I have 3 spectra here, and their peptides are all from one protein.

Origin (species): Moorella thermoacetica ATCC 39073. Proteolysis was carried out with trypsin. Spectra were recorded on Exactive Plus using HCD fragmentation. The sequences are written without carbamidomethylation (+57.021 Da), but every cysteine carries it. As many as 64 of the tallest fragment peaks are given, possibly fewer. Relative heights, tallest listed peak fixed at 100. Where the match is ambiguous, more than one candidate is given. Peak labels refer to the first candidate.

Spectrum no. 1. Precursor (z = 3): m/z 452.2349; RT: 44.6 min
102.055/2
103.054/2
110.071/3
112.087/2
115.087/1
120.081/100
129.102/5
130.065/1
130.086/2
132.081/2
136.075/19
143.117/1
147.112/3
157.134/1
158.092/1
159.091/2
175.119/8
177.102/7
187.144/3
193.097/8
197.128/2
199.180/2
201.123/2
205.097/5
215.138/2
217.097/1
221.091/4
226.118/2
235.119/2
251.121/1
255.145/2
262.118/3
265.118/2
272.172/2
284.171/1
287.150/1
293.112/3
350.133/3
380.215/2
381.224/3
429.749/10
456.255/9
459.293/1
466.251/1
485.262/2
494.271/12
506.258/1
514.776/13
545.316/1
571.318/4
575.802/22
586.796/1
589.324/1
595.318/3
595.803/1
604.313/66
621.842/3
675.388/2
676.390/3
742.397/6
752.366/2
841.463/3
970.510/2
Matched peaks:
ion	m/z
y1	175.119
y2	272.172
y4	456.255
y6++	380.215
y7++	429.749
y8++	494.271
y9++	575.802
y10++	604.313
b2	205.097
y1-NH3	158.092
y2-NH3	255.145
y6-NH3	742.397
y7-NH3	841.463
y8-NH3	970.510
y8-H2O++	485.262
y10-NH3++	595.803
a2	177.102
int(GY-CO)	193.097
int(GY)	221.091
int(YE-CO)	265.118
int(YE)	293.112
int(GYE)	350.133
immonium E	102.055
immonium R-NH3	112.087
immonium F	120.081
immonium Y	136.075
Top hit: FGYEVFRPSPR
Probability correct: 0.99

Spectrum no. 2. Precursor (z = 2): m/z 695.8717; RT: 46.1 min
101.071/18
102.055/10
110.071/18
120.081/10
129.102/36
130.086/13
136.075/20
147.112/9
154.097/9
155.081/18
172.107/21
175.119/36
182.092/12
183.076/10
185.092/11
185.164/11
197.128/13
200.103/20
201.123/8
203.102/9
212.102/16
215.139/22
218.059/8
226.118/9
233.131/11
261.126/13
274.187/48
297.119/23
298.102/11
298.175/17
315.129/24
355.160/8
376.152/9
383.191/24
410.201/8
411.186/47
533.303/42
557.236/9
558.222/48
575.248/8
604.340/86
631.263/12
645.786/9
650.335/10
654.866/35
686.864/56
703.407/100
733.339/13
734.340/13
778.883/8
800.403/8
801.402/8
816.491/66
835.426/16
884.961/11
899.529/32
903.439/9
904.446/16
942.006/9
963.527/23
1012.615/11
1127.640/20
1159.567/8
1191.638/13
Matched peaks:
ion	m/z
y1	175.119
y5	533.303
y6	604.340
y7	703.407
y8	816.491
y9	963.527
y11	1191.638
b2	200.103
b3	315.129
b5	575.248
y9-CH4SO	899.529
y10-CH4SO	1012.615
y11-CH4SO	1127.640
b2-H2O	182.092
b2-NH3	183.076
b3-H2O	297.119
b3-NH3	298.102
b4-H2O	410.201
b4-NH3	411.186
b5-H2O	557.236
b5-NH3	558.222
a1	101.071
a2	172.107
precursor-H2O++	686.864
int(TV)	201.123
int(LM[Oxidation]-CO)	233.131
int(LM[Oxidation])	261.126
int(DLM[Oxidation])	376.152
Top hit: QADLM[Oxidation]IVAGTVTR
Probability correct: 0.99

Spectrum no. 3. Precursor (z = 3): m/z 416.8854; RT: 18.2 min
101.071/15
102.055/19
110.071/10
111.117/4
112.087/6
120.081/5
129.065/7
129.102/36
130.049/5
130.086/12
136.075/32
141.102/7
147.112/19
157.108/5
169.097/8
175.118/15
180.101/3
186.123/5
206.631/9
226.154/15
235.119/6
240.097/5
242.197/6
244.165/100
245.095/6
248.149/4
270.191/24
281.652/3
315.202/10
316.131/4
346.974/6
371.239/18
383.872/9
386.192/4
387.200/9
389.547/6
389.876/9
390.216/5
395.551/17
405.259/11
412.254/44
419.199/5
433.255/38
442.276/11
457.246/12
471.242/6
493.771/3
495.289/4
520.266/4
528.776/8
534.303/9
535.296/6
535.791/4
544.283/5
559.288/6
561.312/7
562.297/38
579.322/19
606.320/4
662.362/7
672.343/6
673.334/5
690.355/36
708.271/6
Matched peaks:
ion	m/z
y1	147.112
y2	244.165
y3	315.202
y4	412.254
y4++	206.631
y5	559.288
b2	270.191
b3	433.255
b4	562.297
b4++	281.652
b5	690.355
b6++	419.199
y1-H2O	129.102
y1-NH3	130.086
y2-H2O	226.154
y5-CH4SO	495.289
b4-H2O	544.283
b5-H2O	672.343
b5-NH3	673.334
a2	242.197
a3	405.259
a4	534.303
a5	662.362
precursor-CH4SO+++	395.551
int(PA-CO)	141.102
int(PA)	169.097
int(M[Oxidation]P)	245.095
int(M[Oxidation]PA)	316.131
immonium Q	101.071
immonium E	102.055
immonium R-NH3	112.087
immonium Y	136.075
Top hit: RLYEQM[Oxidation]PAPK
Probability correct: 0.99

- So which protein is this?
  NADH-quinone oxidoreductase subunit B (nuoB, Q2RJU6).

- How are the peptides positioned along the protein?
  FGYEVFRPSPR (61-71), QADLMIVAGTVTR (72-84), RLYEQMPAPK (92-101).

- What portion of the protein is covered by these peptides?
  34 of the 166 residues, or 20%.